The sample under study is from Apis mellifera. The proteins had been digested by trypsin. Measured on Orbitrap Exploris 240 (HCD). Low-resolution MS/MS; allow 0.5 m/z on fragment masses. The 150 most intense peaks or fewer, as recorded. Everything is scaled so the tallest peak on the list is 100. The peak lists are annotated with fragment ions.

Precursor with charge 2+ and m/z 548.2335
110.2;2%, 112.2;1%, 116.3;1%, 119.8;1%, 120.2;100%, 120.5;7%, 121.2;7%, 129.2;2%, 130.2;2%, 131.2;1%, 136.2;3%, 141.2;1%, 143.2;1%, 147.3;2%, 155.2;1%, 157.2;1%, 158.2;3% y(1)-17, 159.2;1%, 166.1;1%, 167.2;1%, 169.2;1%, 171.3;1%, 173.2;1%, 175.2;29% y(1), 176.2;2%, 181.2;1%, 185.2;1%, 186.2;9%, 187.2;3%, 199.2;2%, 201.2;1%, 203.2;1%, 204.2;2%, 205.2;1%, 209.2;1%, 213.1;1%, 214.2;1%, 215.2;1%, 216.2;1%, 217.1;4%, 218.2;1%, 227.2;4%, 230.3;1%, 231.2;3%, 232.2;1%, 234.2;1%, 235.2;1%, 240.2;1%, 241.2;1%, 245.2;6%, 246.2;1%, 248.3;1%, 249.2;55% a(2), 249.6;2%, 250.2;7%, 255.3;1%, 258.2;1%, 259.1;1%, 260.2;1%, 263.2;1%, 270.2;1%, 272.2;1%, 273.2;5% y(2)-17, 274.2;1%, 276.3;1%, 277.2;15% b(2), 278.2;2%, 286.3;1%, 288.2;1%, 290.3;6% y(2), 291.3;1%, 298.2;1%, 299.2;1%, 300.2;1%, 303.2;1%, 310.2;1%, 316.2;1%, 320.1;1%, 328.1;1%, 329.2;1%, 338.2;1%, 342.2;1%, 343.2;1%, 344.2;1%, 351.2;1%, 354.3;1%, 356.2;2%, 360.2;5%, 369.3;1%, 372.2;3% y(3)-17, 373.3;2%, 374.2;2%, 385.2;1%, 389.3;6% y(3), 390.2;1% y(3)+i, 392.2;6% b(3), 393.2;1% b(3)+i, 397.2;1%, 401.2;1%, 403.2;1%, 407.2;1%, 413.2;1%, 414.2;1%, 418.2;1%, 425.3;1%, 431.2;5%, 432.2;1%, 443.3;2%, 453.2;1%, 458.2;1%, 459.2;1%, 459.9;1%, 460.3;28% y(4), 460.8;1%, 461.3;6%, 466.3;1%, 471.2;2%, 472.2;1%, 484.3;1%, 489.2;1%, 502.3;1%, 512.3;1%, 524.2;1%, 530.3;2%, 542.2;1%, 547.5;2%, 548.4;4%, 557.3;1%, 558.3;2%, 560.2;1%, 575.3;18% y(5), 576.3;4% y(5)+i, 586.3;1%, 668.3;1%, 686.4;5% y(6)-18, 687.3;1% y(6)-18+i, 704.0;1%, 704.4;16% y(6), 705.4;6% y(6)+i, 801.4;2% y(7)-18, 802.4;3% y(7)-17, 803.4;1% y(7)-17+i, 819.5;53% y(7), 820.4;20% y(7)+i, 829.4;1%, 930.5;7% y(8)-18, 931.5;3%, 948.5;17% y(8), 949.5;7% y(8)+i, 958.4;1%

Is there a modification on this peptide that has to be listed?
No modifications to list.

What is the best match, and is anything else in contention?
FEDEDAVDR [99%]